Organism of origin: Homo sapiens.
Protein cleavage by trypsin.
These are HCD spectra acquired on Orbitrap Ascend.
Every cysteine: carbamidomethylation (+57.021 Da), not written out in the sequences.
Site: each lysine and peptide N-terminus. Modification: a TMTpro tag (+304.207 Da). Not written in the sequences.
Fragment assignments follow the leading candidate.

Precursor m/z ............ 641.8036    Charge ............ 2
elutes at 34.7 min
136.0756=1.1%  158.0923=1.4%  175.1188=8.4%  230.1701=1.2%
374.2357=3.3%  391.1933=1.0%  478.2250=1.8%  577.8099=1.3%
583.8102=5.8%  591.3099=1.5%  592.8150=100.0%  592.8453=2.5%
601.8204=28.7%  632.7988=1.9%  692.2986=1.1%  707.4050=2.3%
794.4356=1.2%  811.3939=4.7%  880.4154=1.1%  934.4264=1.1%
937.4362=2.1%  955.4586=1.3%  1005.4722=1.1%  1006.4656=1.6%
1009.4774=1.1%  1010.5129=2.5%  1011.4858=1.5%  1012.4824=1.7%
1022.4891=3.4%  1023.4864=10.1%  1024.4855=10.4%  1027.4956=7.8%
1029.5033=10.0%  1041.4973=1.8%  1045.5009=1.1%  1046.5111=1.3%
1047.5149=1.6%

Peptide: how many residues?
The peptide has 8 residues.

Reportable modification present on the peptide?
The answer is yes: phosphorylation on S1.

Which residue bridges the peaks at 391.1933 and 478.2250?
With a residue mass of 87.0320, serine (S) matches the gap of 87.0317.

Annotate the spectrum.
m/z 592.8150: precursor-H3PO4++
m/z 175.1188: y1
m/z 811.3939: y7
m/z 1010.5129: b7-H3PO4
m/z 707.4050: b4-H3PO4
m/z 632.7988: precursor-H2O++
m/z 478.2250: y4
m/z 591.3099: y5
m/z 158.0923: y1-NH3
m/z 794.4356: b5-H3PO4
m/z 692.2986: b3
m/z 136.0756: imm. Y
m/z 391.1933: y3

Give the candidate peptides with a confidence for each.
S(ph)GYLSSER
Confidence: 0.99

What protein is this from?
Ezrin (EZR, P15311), residues 144 to 151.

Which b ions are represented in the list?
b3.

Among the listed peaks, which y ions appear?
y1, y3, y4, y5 and y7.

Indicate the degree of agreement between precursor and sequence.
The calculated m/z equals 641.8036; accordingly, the error equals 0.0 ppm.